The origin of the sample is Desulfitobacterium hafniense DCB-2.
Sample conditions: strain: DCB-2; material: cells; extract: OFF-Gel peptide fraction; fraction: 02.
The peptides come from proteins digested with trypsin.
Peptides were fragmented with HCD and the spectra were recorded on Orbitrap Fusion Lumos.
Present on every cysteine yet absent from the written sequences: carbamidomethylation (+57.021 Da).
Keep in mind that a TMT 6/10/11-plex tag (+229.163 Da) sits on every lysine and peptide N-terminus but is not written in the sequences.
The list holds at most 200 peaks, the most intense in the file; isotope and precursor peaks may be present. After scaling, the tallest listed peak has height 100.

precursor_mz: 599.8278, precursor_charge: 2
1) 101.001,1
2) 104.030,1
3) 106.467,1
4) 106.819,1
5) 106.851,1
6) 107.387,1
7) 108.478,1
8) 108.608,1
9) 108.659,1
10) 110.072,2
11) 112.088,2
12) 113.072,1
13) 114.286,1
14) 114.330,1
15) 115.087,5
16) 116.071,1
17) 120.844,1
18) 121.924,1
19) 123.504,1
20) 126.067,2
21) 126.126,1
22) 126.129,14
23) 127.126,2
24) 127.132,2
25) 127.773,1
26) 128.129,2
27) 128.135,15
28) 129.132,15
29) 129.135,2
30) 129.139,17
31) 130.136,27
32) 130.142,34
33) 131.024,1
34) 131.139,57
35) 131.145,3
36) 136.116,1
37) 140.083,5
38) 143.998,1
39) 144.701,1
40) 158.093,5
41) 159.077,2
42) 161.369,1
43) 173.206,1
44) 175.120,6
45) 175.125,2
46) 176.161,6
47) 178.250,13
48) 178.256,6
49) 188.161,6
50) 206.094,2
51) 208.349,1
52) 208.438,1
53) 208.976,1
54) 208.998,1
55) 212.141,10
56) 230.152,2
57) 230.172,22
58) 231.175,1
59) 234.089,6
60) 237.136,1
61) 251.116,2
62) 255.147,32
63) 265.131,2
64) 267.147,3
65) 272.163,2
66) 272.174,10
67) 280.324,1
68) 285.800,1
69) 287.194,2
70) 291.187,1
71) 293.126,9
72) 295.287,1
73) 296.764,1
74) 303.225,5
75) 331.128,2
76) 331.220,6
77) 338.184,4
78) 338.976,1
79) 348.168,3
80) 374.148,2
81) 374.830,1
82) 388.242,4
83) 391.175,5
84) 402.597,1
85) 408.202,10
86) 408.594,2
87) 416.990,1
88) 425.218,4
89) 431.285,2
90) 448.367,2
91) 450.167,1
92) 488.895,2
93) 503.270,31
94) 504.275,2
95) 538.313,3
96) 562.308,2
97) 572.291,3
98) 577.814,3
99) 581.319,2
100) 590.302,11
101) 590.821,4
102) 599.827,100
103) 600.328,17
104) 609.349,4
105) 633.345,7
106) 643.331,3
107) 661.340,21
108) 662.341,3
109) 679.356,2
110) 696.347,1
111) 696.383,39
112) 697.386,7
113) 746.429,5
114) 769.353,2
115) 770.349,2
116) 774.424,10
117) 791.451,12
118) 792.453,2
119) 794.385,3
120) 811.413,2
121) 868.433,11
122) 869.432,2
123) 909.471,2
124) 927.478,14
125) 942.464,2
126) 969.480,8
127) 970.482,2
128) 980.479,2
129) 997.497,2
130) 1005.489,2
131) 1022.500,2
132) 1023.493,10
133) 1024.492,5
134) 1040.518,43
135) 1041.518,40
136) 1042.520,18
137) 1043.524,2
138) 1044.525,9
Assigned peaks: 175.12 is y1 | 272.17 is y2 | 538.31 is y4 | 609.35 is y5 | 696.38 is y6 | 811.41 is y7 | 868.43 is y8 | 331.22 is b1 | 388.24 is b2 | 503.27 is b3 | 590.30 is b4 | 661.34 is b5 | 774.42 is b6 | 927.48 is b7 | 158.09 is y1-NH3 | 255.15 is y2-NH3 | 408.20 is y3-NH3 | 679.36 is y6-NH3 | 794.39 is y7-NH3 | 572.29 is b4-H2O | 643.33 is b5-H2O | 909.47 is b7-H2O | 303.23 is a1 | 562.31 is a4 | 633.35 is a5 | 746.43 is a6 | 590.82 is p-H2O++ | 599.83 is p++ | 159.08 is int SA | 251.12 is int H(+15.99)P | 267.15 is int IH(+15.99) | 272.16 is int SAI | 331.13 is int GDSA | 338.18 is int AIH(+15.99) | 425.22 is int SAIH(+15.99) | 110.07 is immonium H | 112.09 is immonium R-NH3 | 230.17 is tag ion | 126.13 is tag reporter | 126.13 is tag reporter | 127.13 is tag reporter | 127.13 is tag reporter | 128.13 is tag reporter | 128.14 is tag reporter | 129.13 is tag reporter | 129.14 is tag reporter | 129.14 is tag reporter | 130.14 is tag reporter | 130.14 is tag reporter | 131.14 is tag reporter | 131.15 is tag reporter | 231.18 is tag ion M+1 | 504.28 is b3 M+1 | 600.33 is p++ M+1 | 662.34 is b5 M+1 | 697.39 is y6 M+1 | 869.43 is y8 M+1
Proposed peptides:
#1 TGDSAIH(+15.99)PR | 0.90
Modifications: oxidation on H7
Chemical formula: C47[13C]4H84N15[15N]O17
Calculated monoisotopic mass: 1197.6305 Da
Mass error: +8.8 ppm
Share of listed intensity explained: 67%
Species: Desulfitobacterium hafniense
Measured neutral mass: 1197.641 Da